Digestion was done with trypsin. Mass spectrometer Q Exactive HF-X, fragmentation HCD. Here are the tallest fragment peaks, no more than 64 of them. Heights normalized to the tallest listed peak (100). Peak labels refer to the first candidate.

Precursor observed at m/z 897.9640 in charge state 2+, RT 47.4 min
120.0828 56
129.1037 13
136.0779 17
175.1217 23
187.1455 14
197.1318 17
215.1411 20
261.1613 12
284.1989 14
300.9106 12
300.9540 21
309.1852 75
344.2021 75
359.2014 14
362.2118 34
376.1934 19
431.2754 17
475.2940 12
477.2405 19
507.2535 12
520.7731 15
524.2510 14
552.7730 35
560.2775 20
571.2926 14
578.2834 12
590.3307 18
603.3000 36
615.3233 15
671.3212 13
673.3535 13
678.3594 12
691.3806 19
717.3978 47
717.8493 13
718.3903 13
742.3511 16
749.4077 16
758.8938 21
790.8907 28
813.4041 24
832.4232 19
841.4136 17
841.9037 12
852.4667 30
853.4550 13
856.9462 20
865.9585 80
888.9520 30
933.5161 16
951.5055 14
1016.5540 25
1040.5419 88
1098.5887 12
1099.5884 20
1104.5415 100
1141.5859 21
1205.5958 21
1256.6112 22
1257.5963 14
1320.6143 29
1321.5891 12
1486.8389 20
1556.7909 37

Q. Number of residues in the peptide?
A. 16 residues long.

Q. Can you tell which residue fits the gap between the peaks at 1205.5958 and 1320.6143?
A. The interval measures 115.0185 and matches aspartate (D), residue mass 115.0269.

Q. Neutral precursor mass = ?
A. 1793.913 Da, which is the difference m/z − 1.00728 multiplied by 2.

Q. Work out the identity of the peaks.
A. y1 at 175.12; y4 at 524.25; y5 at 671.32; y7 at 813.40; y10 at 1104.54; y10²⁺ at 552.77; y11 at 1205.60; y11²⁺ at 603.30; y12 at 1320.61; y14²⁺ at 790.89; y15²⁺ at 841.41; b2 at 215.14; b3 at 362.21; b4 at 475.29; b5 at 590.33; b6 at 691.38; y7-CH4SO at 749.41; y10-CH4SO at 1040.54; y10-CH4SO²⁺ at 520.77; y11-CH4SO at 1141.59; y12-CH4SO at 1256.61; y14-CH4SO²⁺ at 758.89; b2-H2O at 197.13; b3-H2O at 344.20; b6-H2O at 673.35; b15-CH4SO at 1556.79; a2 at 187.15; prec-CH4SO²⁺ at 865.96; prec-H2O²⁺ at 888.95; internal FLD at 376.19; internal TFLD at 477.24; imm. F at 120.08

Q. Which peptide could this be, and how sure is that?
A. ITFLDTPGHAAFTTM[Oxidation]R (high, 90%)

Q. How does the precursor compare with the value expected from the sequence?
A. theoretical_mz=897.9458; error=+20.3 ppm.